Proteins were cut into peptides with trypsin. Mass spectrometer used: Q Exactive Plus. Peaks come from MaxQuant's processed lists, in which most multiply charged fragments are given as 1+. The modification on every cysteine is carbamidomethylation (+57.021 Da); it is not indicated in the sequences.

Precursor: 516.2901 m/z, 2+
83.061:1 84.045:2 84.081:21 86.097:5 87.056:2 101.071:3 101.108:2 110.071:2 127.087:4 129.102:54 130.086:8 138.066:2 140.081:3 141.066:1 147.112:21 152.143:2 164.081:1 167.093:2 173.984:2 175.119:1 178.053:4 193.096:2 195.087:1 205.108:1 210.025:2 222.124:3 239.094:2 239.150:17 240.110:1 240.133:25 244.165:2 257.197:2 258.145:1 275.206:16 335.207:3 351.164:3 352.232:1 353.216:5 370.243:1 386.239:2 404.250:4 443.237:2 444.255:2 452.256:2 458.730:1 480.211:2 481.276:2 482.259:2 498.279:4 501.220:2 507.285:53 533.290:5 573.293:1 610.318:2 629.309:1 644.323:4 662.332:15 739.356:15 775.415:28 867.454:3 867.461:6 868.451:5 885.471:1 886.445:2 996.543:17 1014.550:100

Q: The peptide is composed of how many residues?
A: The peptide is 8 residues long.

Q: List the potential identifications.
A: QKIEEEKK
Estimated confidence: 99%
Competing matches: none in contention

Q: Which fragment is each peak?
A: 84.045: imm E-H2O, 84.081: imm K-NH3, 86.097: imm L/I, 101.071: a1, 101.108: imm K, 129.102: y1-H2O, 130.086: y1-NH3, 147.112: y1, 239.150: b2-H2O, 240.133: b2-NH3, 257.197: y2-H2O, 258.145: y4-H2O++, 275.206: y2, 352.232: b3-H2O, 353.216: b3-NH3, 370.243: b3, 386.239: y3-H2O, 404.250: y3, 443.237: b7++, 452.256: y7++, 481.276: b4-H2O, 482.259: b4-NH3, 501.220: IEEE internal, 507.285: precursor-H2O++, 533.290: y4, 610.318: b5-H2O, 644.323: y5-H2O, 662.332: y5, 739.356: b6-H2O, 775.415: y6, 867.454: b7-H2O, 885.471: b7

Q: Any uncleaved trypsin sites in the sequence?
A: Count: 2. Location: after K2 and K7.